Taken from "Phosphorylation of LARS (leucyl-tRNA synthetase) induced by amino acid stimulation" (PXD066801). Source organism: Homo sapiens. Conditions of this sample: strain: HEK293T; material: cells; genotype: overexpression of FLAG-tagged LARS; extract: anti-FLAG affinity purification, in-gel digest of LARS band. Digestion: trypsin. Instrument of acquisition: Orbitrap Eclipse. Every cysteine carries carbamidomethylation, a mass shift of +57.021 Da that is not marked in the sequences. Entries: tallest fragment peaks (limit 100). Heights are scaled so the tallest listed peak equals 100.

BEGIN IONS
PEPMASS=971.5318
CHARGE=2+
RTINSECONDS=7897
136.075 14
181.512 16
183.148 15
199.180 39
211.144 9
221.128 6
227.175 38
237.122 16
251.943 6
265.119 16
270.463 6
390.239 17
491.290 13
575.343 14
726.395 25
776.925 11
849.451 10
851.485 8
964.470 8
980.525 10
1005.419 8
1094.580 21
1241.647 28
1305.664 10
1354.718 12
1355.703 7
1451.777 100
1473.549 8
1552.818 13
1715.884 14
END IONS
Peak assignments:
y(5)	575.343
y(7) +YI	851.485
y(8) +E	980.525
y(9) +N	1094.580
y(10) +F	1241.647
y(11) +I	1354.718
y(12) +P	1451.777
y(12)^2	726.395
y(13) +T	1552.818
y(13)^2	776.925
y(14) +Y	1715.884
b(2) +LI	227.175
b(3) +Y	390.239
b(4) +T	491.290
y(14)-H2O^2	849.451
a(2)	199.180
internal-PI-CO	183.148
internal-PI	211.144
internal-YT-CO	237.122
internal-YT	265.119
imm(Y)	136.075
Candidate: LIYTPIFNEYISLVEK, high, 99%
Modifications: none
Molecular formula: C94H144N18O26
Calculated mass: 1941.0499 Da
Error: -0.4 ppm
Cleavages seen: 9 of 15
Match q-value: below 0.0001
Organism: Homo sapiens
Neutral mass: 1941.049 Da